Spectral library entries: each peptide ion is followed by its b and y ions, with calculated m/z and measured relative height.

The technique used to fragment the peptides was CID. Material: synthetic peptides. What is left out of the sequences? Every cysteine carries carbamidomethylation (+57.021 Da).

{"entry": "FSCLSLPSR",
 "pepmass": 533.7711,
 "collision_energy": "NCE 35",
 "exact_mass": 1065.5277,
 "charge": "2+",
 "ions": [[175.119, 0.02, "y1"], [235.108, 0.08, "b2"], [236.648, 0.01, "y4++"], [262.151, 0.03, "y2"], [359.204, 0.84, "y3"], [395.138, 0.19, "b3"], [416.721, 0.76, "y7++"], [460.237, 0.11, "y8++"], [472.288, 0.43, "y4"], [508.222, 0.29, "b4"], [559.320, 1.00, "y5"], [595.254, 0.14, "b5"], [672.404, 0.46, "y6"], [708.339, 0.26, "b6"], [805.391, 0.02, "b7"], [832.435, 0.29, "y7"], [892.423, 0.02, "b8"], [919.467, 0.06, "y8"]]}

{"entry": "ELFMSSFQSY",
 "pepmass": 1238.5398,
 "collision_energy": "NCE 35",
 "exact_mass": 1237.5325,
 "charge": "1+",
 "ions": [[390.202, 0.06, "b3"], [397.172, 0.05, "y3"], [521.243, 0.05, "b4"], [544.240, 0.12, "y4"], [608.275, 0.12, "b5"], [631.272, 0.11, "y5"], [695.307, 0.18, "b6"], [718.304, 0.21, "y6"], [842.375, 0.39, "b7"], [849.345, 0.27, "y7"], [970.434, 0.84, "b8"], [996.413, 0.42, "y8"], [1057.466, 1.00, "b9"], [1109.497, 0.01, "y9"]]}

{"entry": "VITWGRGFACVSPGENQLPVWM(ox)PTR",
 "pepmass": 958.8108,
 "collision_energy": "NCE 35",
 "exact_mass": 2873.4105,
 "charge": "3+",
 "ions": [[373.219, 0.11, "y3"], [451.731, 0.10, "y7++"], [459.253, 0.02, "b8++"], [508.273, 0.04, "y8++"], [520.255, 0.09, "y4"], [557.308, 0.01, "b5"], [572.303, 0.01, "y9++"], [574.787, 0.04, "b10++"], [624.321, 0.04, "b11++"], [629.324, 0.02, "y10++"], [667.837, 0.06, "b12++"], [693.845, 0.02, "y11++"], [706.334, 0.15, "y5"], [713.409, 0.03, "b6"], [716.364, 0.03, "b13++"], [722.356, 0.01, "y12++"], [744.874, 0.02, "b14++"], [770.431, 0.02, "b7"], [770.882, 0.73, "y13++"], [805.403, 0.04, "y6"], [809.396, 0.06, "b15++"], [814.398, 0.33, "y14++"], [863.933, 0.05, "y15++"], [866.417, 0.08, "b16++"], [902.455, 1.00, "y7"], [917.499, 0.09, "b8"], [930.446, 0.41, "b17++"], [943.948, 0.06, "y16++"], [979.467, 0.02, "y17++"], [986.989, 0.73, "b18++"], [988.536, 0.45, "b9"], [1015.539, 0.14, "y8"], [1035.515, 0.03, "b19++"], [1053.001, 0.02, "y18++"], [1081.511, 0.03, "y19++"], [1085.049, 0.04, "b20++"], [1143.598, 0.05, "y9"], [1148.567, 0.04, "b10"], [1159.562, 0.01, "y20++"], [1178.089, 0.17, "b21++"], [1188.073, 0.03, "y21++"], [1247.635, 0.20, "b11"], [1251.606, 0.26, "b22++"], [1257.641, 0.03, "y10"], [1281.112, 0.05, "y22++"], [1331.636, 0.06, "y23++"], [1334.667, 0.30, "b12"], [1350.657, 0.01, "b24++"], [1386.683, 0.01, "y11"], [1540.758, 0.07, "y13"], [1617.784, 0.01, "b15"], [1627.790, 0.03, "y14"], [1972.970, 0.02, "b18"]]}

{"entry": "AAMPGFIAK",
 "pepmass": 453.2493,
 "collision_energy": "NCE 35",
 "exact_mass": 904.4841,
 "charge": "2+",
 "ions": [[143.081, 0.03, "b2"], [274.122, 0.22, "b3"], [316.692, 0.05, "y6++"], [382.212, 0.63, "y7++"], [535.324, 0.02, "y5"], [632.377, 1.00, "y6"], [688.349, 0.02, "b7"], [759.386, 0.02, "b8"], [763.417, 0.20, "y7"]]}

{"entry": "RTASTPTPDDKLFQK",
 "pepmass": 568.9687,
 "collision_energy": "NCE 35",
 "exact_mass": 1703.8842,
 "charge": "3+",
 "ions": [[258.156, 0.03, "b2"], [275.171, 0.02, "y2"], [307.666, 0.02, "b6++"], [329.193, 0.02, "b3"], [332.213, 0.17, "y5++"], [358.190, 0.10, "b7++"], [389.727, 0.24, "y6++"], [416.225, 0.04, "b4"], [422.240, 0.07, "y3"], [464.230, 0.01, "b9++"], [495.766, 1.00, "y8++"], [517.273, 0.73, "b5"], [521.744, 0.01, "b10++"], [535.324, 0.11, "y4"], [546.290, 0.03, "y9++"], [585.791, 0.09, "b11++"], [594.817, 0.07, "y10++"], [642.333, 0.06, "b12++"], [645.340, 0.01, "y11++"], [663.419, 0.06, "y5"], [688.856, 0.02, "y12++"], [715.373, 0.79, "b7"], [724.375, 0.02, "y13++"], [774.899, 0.01, "y14++"], [778.446, 0.06, "y6"], [779.897, 0.15, "b14++"], [893.473, 0.09, "y7"], [927.453, 0.10, "b9"], [990.525, 0.56, "y8"], [1042.480, 0.08, "b10"], [1091.573, 0.04, "y9"]]}

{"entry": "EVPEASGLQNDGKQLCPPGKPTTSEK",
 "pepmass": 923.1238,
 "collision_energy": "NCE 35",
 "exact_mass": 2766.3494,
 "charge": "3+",
 "ions": [[521.282, 0.05, "y10++"], [601.298, 0.01, "y11++"], [662.336, 0.02, "y6"], [814.427, 0.03, "y15++"], [847.452, 1.00, "y8"], [911.447, 0.02, "b9"], [912.433, 0.01, "b17++"], [944.505, 0.01, "y9"], [1041.557, 0.06, "y10"], [1078.044, 0.03, "y20++"], [1121.560, 0.04, "y21++"], [1157.079, 0.02, "y22++"], [1201.588, 0.01, "y11"]]}

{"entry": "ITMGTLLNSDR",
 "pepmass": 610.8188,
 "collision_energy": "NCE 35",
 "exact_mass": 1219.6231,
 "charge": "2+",
 "ions": [[175.119, 0.02, "y1"], [215.139, 0.17, "b2"], [290.146, 0.08, "y2"], [302.656, 0.01, "y5++"], [346.180, 0.01, "b3"], [359.198, 0.01, "y6++"], [377.178, 0.19, "y3"], [403.201, 0.07, "b4"], [491.221, 0.78, "y4"], [503.753, 1.00, "y9++"], [504.249, 0.40, "b5"], [554.277, 0.28, "y10++"], [604.305, 0.79, "y5"], [617.333, 0.12, "b6"], [717.389, 0.57, "y6"], [730.417, 0.26, "b7"], [818.437, 0.31, "y7"], [844.460, 0.08, "b8"], [875.458, 0.82, "y8"], [931.492, 0.05, "b9"], [1006.499, 0.93, "y9"], [1046.519, 0.07, "b10"], [1107.546, 0.12, "y10"]]}

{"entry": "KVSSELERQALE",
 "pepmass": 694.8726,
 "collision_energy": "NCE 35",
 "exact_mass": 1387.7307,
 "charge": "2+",
 "ions": [[228.171, 0.02, "b2"], [261.145, 0.03, "y2"], [315.203, 0.01, "b3"], [460.240, 0.02, "y4"], [465.256, 0.02, "b8++"], [529.285, 0.09, "b9++"], [531.277, 0.04, "b5"], [537.775, 0.01, "y9++"], [564.804, 0.44, "b10++"], [616.341, 0.21, "y5"], [621.346, 1.00, "b11++"], [630.825, 0.06, "y11++"], [644.361, 0.06, "b6"], [745.384, 0.16, "y6"], [773.404, 0.09, "b7"], [858.468, 0.21, "y7"], [929.505, 0.10, "b8"], [987.511, 0.08, "y8"], [1057.564, 0.05, "b9"], [1074.543, 0.12, "y9"], [1128.601, 0.08, "b10"], [1161.575, 0.59, "y10"], [1241.685, 0.02, "b11"], [1260.643, 0.22, "y11"]]}

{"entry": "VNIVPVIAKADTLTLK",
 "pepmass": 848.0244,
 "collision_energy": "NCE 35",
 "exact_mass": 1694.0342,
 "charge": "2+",
 "ions": [[327.203, 0.20, "b3"], [361.245, 0.02, "y3"], [426.271, 0.09, "b4"], [445.271, 0.02, "y8++"], [467.808, 0.03, "b9++"], [474.329, 0.03, "y4"], [480.790, 0.02, "y9++"], [503.326, 0.04, "b10++"], [537.332, 0.02, "y10++"], [560.840, 0.01, "b11++"], [575.376, 0.09, "y5"], [586.866, 0.02, "y11++"], [622.392, 0.03, "b6"], [635.392, 0.39, "y12++"], [667.906, 0.04, "b13++"], [684.927, 0.15, "y13++"], [690.403, 0.03, "y6"], [718.430, 0.07, "b14++"], [735.476, 0.06, "b7"], [741.469, 0.02, "y14++"], [761.440, 0.12, "y7"], [774.972, 0.05, "b15++"], [798.490, 0.05, "y15++"], [806.513, 0.08, "b8"], [889.535, 0.06, "y8"], [934.608, 0.03, "b9"], [960.572, 0.13, "y9"], [1073.656, 0.15, "y10"], [1120.672, 0.10, "b11"], [1172.725, 0.01, "y11"], [1269.778, 1.00, "y12"], [1334.804, 0.02, "b13"], [1548.936, 0.03, "b15"]]}

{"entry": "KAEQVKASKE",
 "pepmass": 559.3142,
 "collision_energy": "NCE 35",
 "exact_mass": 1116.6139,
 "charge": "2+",
 "ions": [[200.139, 0.01, "b2"], [276.155, 0.02, "y2"], [329.182, 0.02, "b3"], [363.187, 0.02, "y3"], [395.227, 0.03, "y7++"], [434.225, 0.16, "y4"], [459.748, 0.04, "y8++"], [485.788, 1.00, "b9++"], [495.267, 0.18, "y9++"], [661.388, 0.03, "y6"], [684.404, 0.09, "b6"], [755.441, 0.03, "b7"], [789.446, 0.06, "y7"], [842.473, 0.09, "b8"], [918.489, 0.08, "y8"], [970.568, 0.01, "b9"], [989.526, 0.12, "y9"]]}

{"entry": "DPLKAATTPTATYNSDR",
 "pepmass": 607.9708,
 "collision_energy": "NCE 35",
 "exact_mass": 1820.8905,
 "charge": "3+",
 "ions": [[326.171, 0.01, "b3"], [327.646, 0.01, "y5++"], [377.178, 0.03, "y3"], [378.170, 0.03, "y6++"], [399.721, 0.02, "b8++"], [413.688, 0.03, "y7++"], [454.266, 0.02, "b4"], [491.221, 0.16, "y4"], [498.772, 0.04, "b10++"], [512.738, 0.28, "y9++"], [525.303, 0.16, "b5"], [534.290, 0.08, "b11++"], [563.262, 0.12, "y10++"], [584.814, 0.16, "b12++"], [596.340, 1.00, "b6"], [649.305, 0.01, "y12++"], [654.284, 0.16, "y5"], [666.346, 0.05, "b13++"], [697.388, 0.04, "b7"], [723.367, 0.05, "b14++"], [748.871, 0.01, "y14++"], [755.332, 0.17, "y6"], [766.883, 0.02, "b15++"], [798.436, 0.29, "b8"], [824.397, 0.02, "b16++"], [826.369, 0.05, "y7"], [927.417, 0.02, "y8"], [996.536, 0.02, "b10"], [1024.469, 0.02, "y9"], [1067.573, 0.02, "b11"]]}